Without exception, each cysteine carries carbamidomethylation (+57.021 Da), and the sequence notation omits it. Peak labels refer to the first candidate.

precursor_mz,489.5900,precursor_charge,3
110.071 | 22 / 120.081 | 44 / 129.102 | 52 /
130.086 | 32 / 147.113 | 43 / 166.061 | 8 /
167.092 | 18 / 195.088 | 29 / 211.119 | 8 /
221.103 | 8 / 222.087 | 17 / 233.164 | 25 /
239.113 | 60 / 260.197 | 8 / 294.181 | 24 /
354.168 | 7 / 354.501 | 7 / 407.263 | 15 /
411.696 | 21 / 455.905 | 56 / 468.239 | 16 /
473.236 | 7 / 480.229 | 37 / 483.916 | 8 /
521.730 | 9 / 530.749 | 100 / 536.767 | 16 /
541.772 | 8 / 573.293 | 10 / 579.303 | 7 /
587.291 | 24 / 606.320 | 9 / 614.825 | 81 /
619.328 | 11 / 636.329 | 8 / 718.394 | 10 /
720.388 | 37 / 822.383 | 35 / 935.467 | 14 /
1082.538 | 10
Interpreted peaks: 110.071 immonium H, 120.081 immonium F, 129.102 y1-H2O, 130.086 y1-NH3, 147.113 y1, 211.119 a2, 221.103 b2-H2O, 239.113 b2, 294.181 y2, 407.263 y3, 455.905 y11^3, 473.236 b8^2, 480.229 HADR internal, 483.916 parent-NH3^3, 530.749 b9^2, 579.303 y9^2, 587.291 b10^2, 614.825 y10^2, 636.329 y5
Possible peptides:
1. THADRLHNDLFK: very strong, 99%
Elemental formula: C64H99N21O19; Calculated monoisotopic mass: 1465.7426 Da; Precursor error: +3.8 ppm; Cleavages seen: 8 of 11; From protein: Zinc finger FYVE domain-containing protein 1 (ZFYVE1, Q9HBF4); Residues: 267-278; Organism: Homo sapiens; Residues whose order the peaks leave open: D4-H7

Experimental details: Sample origin: Homo sapiens. The protease here was trypsin. The technique used to fragment the peptides was HCD.